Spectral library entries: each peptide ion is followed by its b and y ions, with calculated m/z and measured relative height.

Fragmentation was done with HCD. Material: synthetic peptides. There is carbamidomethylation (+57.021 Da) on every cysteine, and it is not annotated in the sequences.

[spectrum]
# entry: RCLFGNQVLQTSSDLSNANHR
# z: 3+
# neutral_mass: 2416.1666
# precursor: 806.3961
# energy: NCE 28
1442.6982; 26 "y13"
1329.6141; 53 "y12"
1317.6732; 9 "b11"
1216.6255; 26 "b10"
1201.5557; 85 "y11"
1100.5079; 76 "y10"
1088.5670; 63 "b9"
1013.4759; 60 "y9"
996.4838; 10 "b18²⁺"
975.4829; 100 "b8"
926.4438; 35 "y8"
876.4145; 82 "b7"
811.4169; 36 "y7"
803.8857; 8 "b14²⁺"
771.3870; 8 "y14²⁺"
748.3559; 21 "b6"
721.8528; 23 "y13²⁺"
698.3329; 66 "y6"
665.3107; 19 "y12²⁺"
659.3403; 36 "b11²⁺"
634.3130; 10 "b5"
611.3008; 26 "y5"
608.8164; 19 "b10²⁺"
601.2814; 24 "y11²⁺"
577.2915; 33 "b4"
550.7576; 21 "y10²⁺"
544.7871; 21 "b9²⁺"
507.2416; 12 "y9²⁺"
497.2579; 9 "y4"
488.2451; 59 "b8²⁺"
438.7109; 77 "b7²⁺"
430.2231; 16 "b3"
426.2208; 10 "y3"
406.2121; 19 "y7²⁺"
374.6816; 19 "b6²⁺"
349.6701; 7 "y6²⁺"
317.1390; 4 "b2"
312.1779; 8 "y2"
175.1190; 18 "y1"

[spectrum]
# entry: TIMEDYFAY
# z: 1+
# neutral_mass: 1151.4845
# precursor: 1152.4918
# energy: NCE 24
971.4179; 100 "b8"
938.3600; 20 "y7"
900.3808; 92 "b7"
807.3196; 10 "y6"
753.3124; 82 "b6"
678.2770; 6 "y5"
590.2490; 43 "b5"
563.2500; 9 "y4"
475.2221; 18 "b4"
400.1867; 6 "y3"
346.1795; 6 "b3"
253.1183; 1 "y2"
215.1390; 6 "b2"

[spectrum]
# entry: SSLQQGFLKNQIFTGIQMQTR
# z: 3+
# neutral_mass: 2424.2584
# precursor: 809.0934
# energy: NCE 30
1344.7271; 4 "b12"
1231.6429; 12 "b11"
1194.6300; 15 "y10"
1103.5844; 4 "b10"
1081.5459; 100 "y9"
1005.5331; 4 "y17²⁺"
941.5038; 11 "y16²⁺"
934.4775; 75 "y8"
861.4465; 3 "b8"
833.4298; 60 "y7"
782.9169; 12 "y13²⁺"
776.4083; 13 "y6"
748.3624; 3 "b7"
663.3243; 44 "y5"
616.3251; 20 "b11²⁺"
552.2958; 4 "b10²⁺"
544.2725; 9 "b5"
535.2657; 14 "y4"
467.7424; 2 "y8²⁺"
416.2140; 13 "b4"
404.2252; 8 "y3"
276.1666; 5 "y2"
175.1190; 12 "y1"
175.0713; 2 "b2"

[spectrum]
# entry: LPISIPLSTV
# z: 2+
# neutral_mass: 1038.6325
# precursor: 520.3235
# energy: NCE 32
734.4811; 26 "b7"
621.3970; 22 "b6"
524.3442; 100 "b5"
516.3028; 40 "y5"
411.2602; 82 "b4"
324.2282; 17 "b3"
306.1660; 8 "y3"
219.1339; 93 "y2"
211.1441; 70 "b2"
118.0863; 56 "y1"

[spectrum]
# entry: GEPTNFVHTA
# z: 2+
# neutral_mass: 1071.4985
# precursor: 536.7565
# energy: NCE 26
886.4418; 19 "y8"
882.4105; 1 "b8"
789.3890; 6 "y7"
745.3515; 1 "b7"
688.3413; 7 "y6"
646.2831; 1 "b6"
574.2984; 3 "y5"
499.2147; 1 "b5"
443.7245; 100 "y8²⁺"
427.2299; 2 "y4"
395.1981; 1 "y7²⁺"
328.1616; 5 "y3"
284.1241; 1 "b3"
191.1026; 3 "y2"
187.0713; 9 "b2"

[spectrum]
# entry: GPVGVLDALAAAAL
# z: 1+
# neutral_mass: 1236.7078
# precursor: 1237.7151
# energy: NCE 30
1106.6205; 32 "b13"
1035.5834; 68 "b12"
964.5462; 65 "b11"
893.5091; 59 "b10"
822.4720; 72 "b9"
709.3879; 100 "b8"
638.3508; 52 "b7"
523.3239; 75 "b6"
410.2398; 44 "b5"
254.1499; 96 "b3"

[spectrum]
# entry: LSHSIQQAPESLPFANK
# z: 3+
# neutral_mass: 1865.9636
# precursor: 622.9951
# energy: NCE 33
1073.5626; 5 "y10"
1002.5255; 71 "y9"
905.4727; 15 "y8"
865.4526; 25 "b8"
794.4155; 20 "b7"
776.4301; 33 "y7"
689.3981; 9 "y6"
666.3569; 27 "b6"
665.3435; 2 "y12²⁺"
576.3140; 100 "y5"
538.2984; 13 "b5"
501.7664; 34 "y9²⁺"
479.2613; 7 "y4"
433.2299; 6 "b8²⁺"
425.2143; 16 "b4"
397.7114; 10 "b7²⁺"
338.1823; 11 "b3"
333.6821; 14 "b6²⁺"
332.1928; 14 "y3"
288.6606; 8 "y5²⁺"
261.1557; 15 "y2"
240.1343; 2 "y4²⁺"
201.1234; 8 "b2"
147.1128; 13 "y1"

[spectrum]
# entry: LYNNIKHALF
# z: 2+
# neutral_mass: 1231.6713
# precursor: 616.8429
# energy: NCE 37
956.5312; 20 "y8"
746.4196; 7 "b6"
728.4454; 9 "y6"
618.3246; 6 "b5"
615.3613; 25 "y5"
505.2405; 20 "b4"
487.2664; 38 "y4"
478.7693; 9 "y8²⁺"
391.1976; 14 "b3"
279.1703; 19 "y2"
277.1547; 42 "b2"
166.0863; 100 "y1"